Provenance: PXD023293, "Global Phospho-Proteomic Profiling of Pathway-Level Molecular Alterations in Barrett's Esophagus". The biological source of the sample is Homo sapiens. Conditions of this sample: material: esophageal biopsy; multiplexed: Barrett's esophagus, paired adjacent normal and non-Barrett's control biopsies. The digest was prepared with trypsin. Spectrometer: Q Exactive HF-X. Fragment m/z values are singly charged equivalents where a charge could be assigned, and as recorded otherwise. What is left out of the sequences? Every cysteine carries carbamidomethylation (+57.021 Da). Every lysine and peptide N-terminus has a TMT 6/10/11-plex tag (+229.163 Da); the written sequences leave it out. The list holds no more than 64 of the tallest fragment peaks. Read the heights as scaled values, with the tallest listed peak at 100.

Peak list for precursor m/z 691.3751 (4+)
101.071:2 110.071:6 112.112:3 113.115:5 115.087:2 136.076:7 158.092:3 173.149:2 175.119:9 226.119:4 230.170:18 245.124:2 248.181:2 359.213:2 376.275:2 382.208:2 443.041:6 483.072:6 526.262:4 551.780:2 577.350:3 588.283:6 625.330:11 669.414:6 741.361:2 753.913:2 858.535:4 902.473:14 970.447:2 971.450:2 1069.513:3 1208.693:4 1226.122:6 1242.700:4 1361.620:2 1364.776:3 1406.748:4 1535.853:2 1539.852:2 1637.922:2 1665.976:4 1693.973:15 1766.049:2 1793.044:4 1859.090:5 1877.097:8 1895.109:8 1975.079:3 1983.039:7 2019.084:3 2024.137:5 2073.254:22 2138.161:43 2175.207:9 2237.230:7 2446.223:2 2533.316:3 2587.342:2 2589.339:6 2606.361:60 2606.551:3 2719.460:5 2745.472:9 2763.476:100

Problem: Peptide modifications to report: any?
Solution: None to report.

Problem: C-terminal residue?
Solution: Arginine, i.e. R.

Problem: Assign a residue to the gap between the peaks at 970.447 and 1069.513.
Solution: The step is 99.066; valine (V) has residue mass 99.068 and matches it.

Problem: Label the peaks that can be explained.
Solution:
175.119 → y1
526.262 → y4
625.330 → y5
970.447 → y8
1069.513 → y9
1361.620 → y11
2175.207 → y14
359.213 → b1
588.283 → b3
1693.973 → b8
1793.044 → b9
2138.161 → b12
2237.230 → b13
158.092 → y1-NH3
245.124 → y2-NH3
1665.976 → a8
136.076 → immonium Y
230.170 → intact tag
971.450 → y8 13C

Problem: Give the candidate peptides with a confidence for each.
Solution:
- ENDKVKYEVTEDVYTSR | almost certain, 99%

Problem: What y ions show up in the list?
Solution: y1, y4, y5, y8, y9, y11 and y14.

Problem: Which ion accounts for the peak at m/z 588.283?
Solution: The peak at m/z 588.283 comes from b3, that is, the first 3 residues (END), charge 1+.

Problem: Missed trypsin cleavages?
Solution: The sequence shows 2: after K4 and K6.

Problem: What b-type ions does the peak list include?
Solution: b1, b3, b8, b9, b12 and b13.